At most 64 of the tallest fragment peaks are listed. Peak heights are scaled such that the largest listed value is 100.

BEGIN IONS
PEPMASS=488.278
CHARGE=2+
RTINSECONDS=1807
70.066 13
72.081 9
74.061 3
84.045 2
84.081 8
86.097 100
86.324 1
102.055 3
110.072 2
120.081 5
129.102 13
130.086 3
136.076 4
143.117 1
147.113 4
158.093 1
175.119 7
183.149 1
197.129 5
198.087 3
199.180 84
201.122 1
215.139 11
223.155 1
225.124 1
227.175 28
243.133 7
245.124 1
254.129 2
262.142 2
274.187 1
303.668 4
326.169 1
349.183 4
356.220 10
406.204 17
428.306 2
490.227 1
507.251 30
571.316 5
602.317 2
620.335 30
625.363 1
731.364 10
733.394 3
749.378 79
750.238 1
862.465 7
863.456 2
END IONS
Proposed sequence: LIELTGSSR (confidence 99%)
Explained intensity: 83%; Measured neutral mass: 974.541 Da
Assigned peaks:
86.10	immonium L/I
199.18	a2
749.38	y7
620.34	y6
507.25	y5
227.18	b2
406.20	y4
215.14	internal LT
731.36	y7-H2O
356.22	b3
175.12	y1
243.13	internal IE
862.47	y8
197.13	internal LT-H2O
349.18	y3
74.06	immonium T
102.06	immonium E
84.05	immonium E-H2O
254.13	y5(2+)
225.12	internal IE-H2O
490.23	y5-NH3
245.12	y2-NH3
158.09	y1-NH3

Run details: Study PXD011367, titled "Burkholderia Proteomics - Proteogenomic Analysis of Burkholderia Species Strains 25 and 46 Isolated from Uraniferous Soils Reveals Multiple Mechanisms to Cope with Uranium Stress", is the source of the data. Organism(s): Burkholderia sp. H5.7(2011). Sample details: strain: SRS-46; genome: SAMN08567954; material: cells; treatment: untreated (no uranium); dose: 0 µM uranium; time: 1 day; medium: 4 M medium with 0.04% yeast extract. Cleaved with trypsin. The measurements were made on Q Exactive.